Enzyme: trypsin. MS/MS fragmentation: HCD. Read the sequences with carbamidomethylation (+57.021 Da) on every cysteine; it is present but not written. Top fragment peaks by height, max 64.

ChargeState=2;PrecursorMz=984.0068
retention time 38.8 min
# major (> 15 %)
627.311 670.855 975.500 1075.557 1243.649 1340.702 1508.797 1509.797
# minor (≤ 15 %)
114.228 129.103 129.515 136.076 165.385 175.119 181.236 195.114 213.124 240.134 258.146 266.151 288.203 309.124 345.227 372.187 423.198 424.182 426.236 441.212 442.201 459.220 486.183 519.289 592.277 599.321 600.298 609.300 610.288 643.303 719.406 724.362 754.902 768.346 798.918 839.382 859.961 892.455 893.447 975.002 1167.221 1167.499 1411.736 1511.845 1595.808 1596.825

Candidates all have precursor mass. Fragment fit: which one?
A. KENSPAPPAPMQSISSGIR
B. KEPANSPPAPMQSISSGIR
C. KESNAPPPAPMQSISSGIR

A. Tally of matched b and y ions: 19 for A, 14 for B and 16 for C.

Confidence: very high
Interpreted peaks:
y1 175.119
y2 288.203
y3 345.227
y5 519.289
y7 719.406
y10 1075.557
y12 1243.649
y13 1340.702
y13++ 670.855
y14 1411.736
y15 1508.797
y15++ 754.902
y16 1595.808
b2 258.146
b3 372.187
b4 459.220
b6 627.311
b7 724.362
b9 892.455
b2-H2O 240.134
b4-H2O 441.212
b4-NH3 442.201
b6-H2O 609.300
b6-NH3 610.288
precursor-H2O++ 975.002
precursor-NH3++ 975.500
internal-PP 195.114
internal-PAP 266.151
y15 M+1 1509.797
y16 M+1 1596.825